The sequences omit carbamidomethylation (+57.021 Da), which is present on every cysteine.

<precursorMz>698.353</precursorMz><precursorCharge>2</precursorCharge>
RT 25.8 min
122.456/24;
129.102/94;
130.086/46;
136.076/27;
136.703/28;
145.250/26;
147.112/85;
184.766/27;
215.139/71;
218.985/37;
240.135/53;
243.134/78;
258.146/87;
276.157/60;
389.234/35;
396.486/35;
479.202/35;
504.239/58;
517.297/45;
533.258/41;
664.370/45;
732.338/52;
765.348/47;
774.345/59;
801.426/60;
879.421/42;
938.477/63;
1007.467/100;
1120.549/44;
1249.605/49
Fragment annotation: y1-H2O 129.102 | y1-NH3 130.086 | y1 147.112 | a2 215.139 | b2 243.134 | y2-H2O 258.146 | y2 276.157 | y3 389.234 | b8++ 504.239 | y4 517.297 | y5 664.370 | b6 732.338 | y6 801.426 | b7 879.421 | y7 938.477 | b8 1007.467 | b9 1120.549 | b10 1249.605
Possible identities:
* LESQHHFQIEK 99%
Mods: none | Theoretical neutral mass: 1394.6943 Da | Explained intensity: 72% | Bond coverage: 8 of 10 | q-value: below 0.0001 | Taxon: Homo sapiens | Order taken from the database: L1-E2, S3-Q4

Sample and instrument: The sample was prepared from Homo sapiens. Experimental condition: material: retinal pigment epithelium, organelle-enriched fraction; clinical group: no AMD (Minnesota Grading System stage 1). For digestion, trypsin was used. Spectra were acquired on Orbitrap Fusion Lumos.